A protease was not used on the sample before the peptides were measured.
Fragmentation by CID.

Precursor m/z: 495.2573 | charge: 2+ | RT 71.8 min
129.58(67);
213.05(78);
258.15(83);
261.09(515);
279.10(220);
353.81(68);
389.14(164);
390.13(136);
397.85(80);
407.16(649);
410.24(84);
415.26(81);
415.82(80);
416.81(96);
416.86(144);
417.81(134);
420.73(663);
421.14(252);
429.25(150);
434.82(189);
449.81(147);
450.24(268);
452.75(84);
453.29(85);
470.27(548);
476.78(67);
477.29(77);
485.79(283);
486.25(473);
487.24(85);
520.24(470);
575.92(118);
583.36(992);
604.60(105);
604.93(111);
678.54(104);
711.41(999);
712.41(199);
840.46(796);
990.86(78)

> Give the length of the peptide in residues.
Residue count: 8.

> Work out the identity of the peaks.
y2+ +EM = 279.10 | y3+ +Q = 407.16 | y4+ +I = 520.24 | b4+ = 470.27 | b5+ +I = 583.36 | b6+ +Q = 711.41 | b7+ +E = 840.46 | b7++ = 420.73 | y2-H2O+ = 261.09 | y3-NH3+ = 390.13 | p-H2O++ = 486.25

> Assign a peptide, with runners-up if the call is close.
DRVVIQEM - 0.99

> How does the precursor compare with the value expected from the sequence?
m/z (calc) = 495.2579; error = -1.1 ppm.

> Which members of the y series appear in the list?
y2, y3 and y4.

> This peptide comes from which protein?
Replication factor C subunit 3 (RFC3, P40938), residues 104 to 111.

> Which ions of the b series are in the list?
b4, b5, b6 and b7.